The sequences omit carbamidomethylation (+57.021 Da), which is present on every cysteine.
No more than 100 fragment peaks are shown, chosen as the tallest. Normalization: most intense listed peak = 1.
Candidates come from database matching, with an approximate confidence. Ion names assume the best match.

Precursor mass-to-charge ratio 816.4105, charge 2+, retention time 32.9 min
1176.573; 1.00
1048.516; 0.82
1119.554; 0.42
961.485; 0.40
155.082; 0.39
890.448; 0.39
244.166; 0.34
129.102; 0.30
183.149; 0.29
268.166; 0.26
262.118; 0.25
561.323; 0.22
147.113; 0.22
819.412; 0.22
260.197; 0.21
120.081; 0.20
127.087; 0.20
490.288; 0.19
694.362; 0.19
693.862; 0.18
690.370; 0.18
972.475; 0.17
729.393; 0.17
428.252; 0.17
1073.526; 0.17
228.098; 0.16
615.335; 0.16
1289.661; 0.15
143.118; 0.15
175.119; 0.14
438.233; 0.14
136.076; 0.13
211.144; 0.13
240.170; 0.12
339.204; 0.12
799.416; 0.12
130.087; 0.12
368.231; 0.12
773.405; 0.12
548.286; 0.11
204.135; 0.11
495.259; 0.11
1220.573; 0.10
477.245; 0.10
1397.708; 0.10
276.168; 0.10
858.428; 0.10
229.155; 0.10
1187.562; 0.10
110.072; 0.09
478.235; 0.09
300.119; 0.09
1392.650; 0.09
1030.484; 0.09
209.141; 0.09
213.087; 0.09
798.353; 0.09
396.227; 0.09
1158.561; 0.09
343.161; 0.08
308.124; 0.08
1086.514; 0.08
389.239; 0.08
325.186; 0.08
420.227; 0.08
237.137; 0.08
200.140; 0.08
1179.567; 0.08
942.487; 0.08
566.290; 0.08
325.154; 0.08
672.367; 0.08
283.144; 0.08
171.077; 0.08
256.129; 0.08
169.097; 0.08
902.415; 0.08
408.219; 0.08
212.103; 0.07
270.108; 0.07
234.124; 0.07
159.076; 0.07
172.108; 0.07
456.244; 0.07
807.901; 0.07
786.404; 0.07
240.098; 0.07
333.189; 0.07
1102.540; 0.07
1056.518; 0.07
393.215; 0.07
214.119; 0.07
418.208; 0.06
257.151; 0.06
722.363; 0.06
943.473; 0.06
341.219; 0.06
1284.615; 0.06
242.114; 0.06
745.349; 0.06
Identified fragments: [(1176.57, "y12"), (1048.52, "y10"), (1119.55, "y11"), (961.49, "y9"), (155.08, "GP internal"), (890.45, "y8"), (129.10, "y1-H2O"), (183.15, "PL-CO internal"), (268.17, "GPL internal"), (561.32, "y5"), (147.11, "y1"), (819.41, "y7"), (260.20, "y2"), (127.09, "GP-CO internal"), (490.29, "y4"), (694.36, "y14++ 13C"), (693.86, "y14++"), (690.37, "y6"), (428.25, "a5"), (228.10, "b3-H2O"), (1289.66, "y13"), (438.23, "b5-H2O"), (211.14, "PL internal"), (339.20, "PLGA internal"), (130.09, "y1-NH3"), (495.26, "b6-H2O"), (1158.56, "y12-H2O"), (343.16, "b4"), (389.24, "y3"), (325.19, "GPLG internal"), (566.29, "b7-H2O"), (325.15, "b4-H2O"), (171.08, "b2-H2O"), (256.13, "TGP internal"), (159.08, "TG internal"), (456.24, "b5"), (807.90, "prec-NH3++"), (943.47, "y9-H2O")]
Best hit: STGPLGASAAEEATELK
ID confidence: 99%
Monoisotopic mass: 1630.8050 Da
Precursor mass error: +0.9 ppm
Matched intensity: 56%
Cleavages seen: 14 of 16
Protein match: Ribosome-binding protein 1 (RRBP1, F7D6B3)
Position in protein: 1363-1379
Taxon: Equus caballus
Stretches of unproven order: S1-G3

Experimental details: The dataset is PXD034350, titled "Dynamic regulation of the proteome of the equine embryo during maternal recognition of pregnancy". The sample was prepared from Equus caballus. Sample details: material: embryo (conceptus). Proteins were proteolysed with trypsin. Which instrument and fragmentation? Q Exactive HF and HCD.